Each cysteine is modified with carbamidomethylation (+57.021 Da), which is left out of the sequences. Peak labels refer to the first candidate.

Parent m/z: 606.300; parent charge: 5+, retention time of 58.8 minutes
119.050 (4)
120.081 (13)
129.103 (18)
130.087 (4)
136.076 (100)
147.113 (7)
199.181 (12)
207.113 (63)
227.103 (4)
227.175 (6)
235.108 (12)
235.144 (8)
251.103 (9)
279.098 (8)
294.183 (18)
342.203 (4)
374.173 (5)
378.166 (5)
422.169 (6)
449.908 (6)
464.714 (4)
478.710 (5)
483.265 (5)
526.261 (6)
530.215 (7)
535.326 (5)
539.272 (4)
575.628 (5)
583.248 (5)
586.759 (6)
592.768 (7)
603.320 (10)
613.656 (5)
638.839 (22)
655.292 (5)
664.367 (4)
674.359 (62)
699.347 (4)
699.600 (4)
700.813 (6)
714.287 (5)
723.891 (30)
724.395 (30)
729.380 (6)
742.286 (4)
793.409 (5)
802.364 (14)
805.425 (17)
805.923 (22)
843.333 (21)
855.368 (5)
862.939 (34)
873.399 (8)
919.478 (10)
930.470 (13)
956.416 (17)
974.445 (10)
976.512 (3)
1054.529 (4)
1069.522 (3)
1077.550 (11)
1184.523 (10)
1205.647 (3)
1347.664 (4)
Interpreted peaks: 120.081 (Imm-F), 129.103 (y1-H2O), 130.087 (y1-NH3), 136.076 (Imm-Y), 147.113 (y1), 199.181 (internal-LL-CO), 207.113 (a2), 227.175 (internal-LL), 235.108 (b2), 251.103 (internal-DY-CO), 279.098 (internal-DY), 294.183 (y2), 342.203 (internal-LLD), 374.173 (internal-MEL), 378.166 (internal-DYV), 449.908 (y12+++), 530.215 (b9-H2O++), 535.326 (y5), 539.272 (y9++), 575.628 (y15+++), 586.759 (b10-H2O++), 603.320 (y10++), 638.839 (y11++), 664.367 (y6), 674.359 (y12++), 700.813 (b12-H2O++), 723.891 (y13++), 724.395 (y13++ iso1), 793.409 (y7), 805.425 (y14++), 805.923 (y14++ iso1), 862.939 (y15++), 919.478 (y16++), 930.470 (y8), 1077.550 (y9), 1205.647 (y10)
Match: AYTSEHQMELLDYVAAKFHEEAGIFK (almost certain, 99%)
Formula: C138H203N33O42S | Calculated monoisotopic mass: 3026.4484 Da | Explained intensity: 76% | Backbone bonds with an ion: 15 of 25 | From protein: Meiotic recombination protein DMC1/LIM15 homolog (DMC1, Q14565) | Residues: 193-218 | Observed mass: 3026.464 Da | Order not fixed by the main ion series: A1-Y2, T3-L10, A22-I24

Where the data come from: Sample from Homo sapiens. The peptides result from digestion with trypsin. How were the ions fragmented? By HCD.